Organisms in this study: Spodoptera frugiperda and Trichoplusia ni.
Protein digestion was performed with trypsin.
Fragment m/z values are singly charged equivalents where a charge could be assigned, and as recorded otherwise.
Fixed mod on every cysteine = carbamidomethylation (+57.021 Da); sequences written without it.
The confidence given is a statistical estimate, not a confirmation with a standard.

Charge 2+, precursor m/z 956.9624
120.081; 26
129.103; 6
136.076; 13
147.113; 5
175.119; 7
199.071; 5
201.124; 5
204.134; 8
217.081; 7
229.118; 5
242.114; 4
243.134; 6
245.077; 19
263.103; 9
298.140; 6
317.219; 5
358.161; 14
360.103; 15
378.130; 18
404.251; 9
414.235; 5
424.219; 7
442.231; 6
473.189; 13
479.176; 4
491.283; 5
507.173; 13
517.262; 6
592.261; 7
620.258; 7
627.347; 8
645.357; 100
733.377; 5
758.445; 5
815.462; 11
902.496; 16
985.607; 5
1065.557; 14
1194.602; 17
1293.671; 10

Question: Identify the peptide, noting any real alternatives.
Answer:
1) FDDELVEYSGLPGSSLGK (99%)

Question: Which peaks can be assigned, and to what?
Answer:
ion	m/z
y7	645.357
immonium F	120.081
internal-DE	245.077
b3	378.130
y12	1194.602
y10	902.496
internal-DDE	360.103
y11	1065.557
internal-DEL	358.161
internal-DDEL	473.189
b4	507.173
immonium Y	136.076
y9	815.462
y13	1293.671
b2	263.103
y4	404.251
y7-H2O	627.347
y2	204.134
a5	592.261
b5	620.258
internal-DE-CO	217.081
y1-H2O	129.103
internal-EL	243.134
internal-PGSSL	442.231
internal-VE	229.118
y3	317.219
y1	147.113
y8	758.445
y5	491.283
internal-SL	201.124
a4	479.176
internal-PGS	242.114

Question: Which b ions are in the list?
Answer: b2, b3, b4 and b5.